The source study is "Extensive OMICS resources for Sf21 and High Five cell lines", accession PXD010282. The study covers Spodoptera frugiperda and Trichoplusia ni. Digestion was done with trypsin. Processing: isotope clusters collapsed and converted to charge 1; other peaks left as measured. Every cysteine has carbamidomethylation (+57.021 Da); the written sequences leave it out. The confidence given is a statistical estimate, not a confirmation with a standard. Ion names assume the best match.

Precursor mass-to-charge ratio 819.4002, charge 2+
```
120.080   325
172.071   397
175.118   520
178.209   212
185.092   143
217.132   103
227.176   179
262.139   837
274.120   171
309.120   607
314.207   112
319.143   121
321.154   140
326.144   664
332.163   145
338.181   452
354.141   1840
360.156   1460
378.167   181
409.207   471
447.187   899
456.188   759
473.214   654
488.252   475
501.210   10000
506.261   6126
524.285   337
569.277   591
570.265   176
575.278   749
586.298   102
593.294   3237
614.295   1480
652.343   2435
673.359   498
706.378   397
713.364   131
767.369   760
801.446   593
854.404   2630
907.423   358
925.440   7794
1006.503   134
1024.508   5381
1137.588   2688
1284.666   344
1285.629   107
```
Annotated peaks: Imm-F (120.080), int. GN (172.071), y1 (175.118), int. GNF (319.143), y2-NH3 (321.154), a4 (326.144), y2 (338.181), b4 (354.141), a5 (473.214), b5 (501.210), y4 (524.285), a6 (586.298), b6 (614.295), y6 (652.343), b7 (713.364), y7 (767.369), y8 (854.404), y9-H2O (907.423), y9 (925.440), y10-H2O (1006.503), y10 (1024.508), y11 (1137.588), y12 (1284.666)
Sequence: [Gln->pyro-Glu]-QAGNFLVASDGASVYR - 0.99
Mods: cyclisation to pyroglutamate on the N-terminus | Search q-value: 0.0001 | Source protein: Nidogen-1 isoform X1 (LOC113497286, A0A7E5VWB2) | Location: 1310-1325 | Organism: Trichoplusia ni | Neutral mass: 1636.786 Da